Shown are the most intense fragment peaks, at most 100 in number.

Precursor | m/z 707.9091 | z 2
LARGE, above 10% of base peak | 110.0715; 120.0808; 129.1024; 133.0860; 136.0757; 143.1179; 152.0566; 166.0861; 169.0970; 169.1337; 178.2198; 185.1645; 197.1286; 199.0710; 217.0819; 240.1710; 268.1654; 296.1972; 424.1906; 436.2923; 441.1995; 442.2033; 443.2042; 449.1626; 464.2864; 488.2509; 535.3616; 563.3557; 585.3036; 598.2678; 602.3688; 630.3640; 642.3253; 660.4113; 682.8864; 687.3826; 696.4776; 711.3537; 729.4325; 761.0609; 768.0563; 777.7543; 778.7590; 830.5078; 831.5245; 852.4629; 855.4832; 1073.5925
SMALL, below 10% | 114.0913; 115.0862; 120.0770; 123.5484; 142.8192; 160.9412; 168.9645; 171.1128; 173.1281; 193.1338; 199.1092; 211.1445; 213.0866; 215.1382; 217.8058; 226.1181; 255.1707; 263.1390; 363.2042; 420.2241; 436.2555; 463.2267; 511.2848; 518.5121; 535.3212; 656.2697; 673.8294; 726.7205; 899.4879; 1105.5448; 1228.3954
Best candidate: PVVPAVPIGPPPAGF, firm, 99%
PTMs: none
Calculated monoisotopic mass: 1413.8020 Da
Precursor error: +1.1 ppm
Intensity explained: 56%
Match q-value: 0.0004
Protein's organism: Homo sapiens
Labelled peaks: 120.0808 -> immonium F; 143.1179 -> AV-28 internal; 166.0861 -> y1; 169.0970 -> PA internal; 169.1337 -> a2; 171.1128 -> AV internal; 197.1286 -> b2; 211.1445 -> PI internal; 226.1181 -> PAG internal; 268.1654 -> VPA internal; 296.1972 -> b3; 363.2042 -> PPPA internal; 420.2241 -> PPPAG internal; 436.2923 -> a5; 464.2864 -> b5; 488.2509 -> y5; 535.3212 -> PAVPIG internal; 535.3616 -> a6; 563.3557 -> b6; 585.3036 -> y6; 642.3253 -> y7; 660.4113 -> b7; 830.5078 -> b9; 852.4629 -> y9

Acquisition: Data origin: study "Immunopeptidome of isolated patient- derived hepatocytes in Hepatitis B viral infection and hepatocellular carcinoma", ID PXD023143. Species of origin: Homo sapiens. Recorded for this sample: extract: HLA-I bound peptides (immunoprecipitation). The peptides under study were measured in the absence of a protease digestion step. How were the spectra acquired? On Orbitrap Fusion Lumos, using HCD.